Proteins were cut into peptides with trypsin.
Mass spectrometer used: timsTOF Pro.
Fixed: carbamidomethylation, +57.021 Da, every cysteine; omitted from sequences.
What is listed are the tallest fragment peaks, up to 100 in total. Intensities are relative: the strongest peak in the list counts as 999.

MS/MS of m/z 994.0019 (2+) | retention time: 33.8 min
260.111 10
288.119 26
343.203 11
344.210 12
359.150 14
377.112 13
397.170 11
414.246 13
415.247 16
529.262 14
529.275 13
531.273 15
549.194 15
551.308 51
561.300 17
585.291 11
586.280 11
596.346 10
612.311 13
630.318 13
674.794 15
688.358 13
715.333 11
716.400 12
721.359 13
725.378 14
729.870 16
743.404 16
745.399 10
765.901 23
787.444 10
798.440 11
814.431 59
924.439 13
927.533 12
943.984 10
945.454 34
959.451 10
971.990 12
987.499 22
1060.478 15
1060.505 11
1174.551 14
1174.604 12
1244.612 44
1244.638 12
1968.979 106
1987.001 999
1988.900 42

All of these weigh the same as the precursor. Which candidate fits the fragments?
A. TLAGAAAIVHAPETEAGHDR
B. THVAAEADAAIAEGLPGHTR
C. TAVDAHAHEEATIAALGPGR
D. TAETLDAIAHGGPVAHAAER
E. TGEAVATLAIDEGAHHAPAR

E, which is TGEAVATLAIDEGAHHAPAR.

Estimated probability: 0.99
Peak assignments: 288.12 is b3+ | 343.20 is y3+ | 359.15 is b4+ | 414.25 is y4+ | 529.26 is b6+ | 551.31 is y5+ | 612.31 is b7-H2O+ | 630.32 is b7+ | 688.36 is y6+ | 721.36 is y14-NH3++ | 725.38 is b8-H2O+ | 729.87 is y14++ | 743.40 is b8+ | 814.43 is b9+ | 927.53 is b10+ | 945.45 is y9+ | 1060.51 is y10+ | 1244.61 is y12+ | 1987.00 is parent+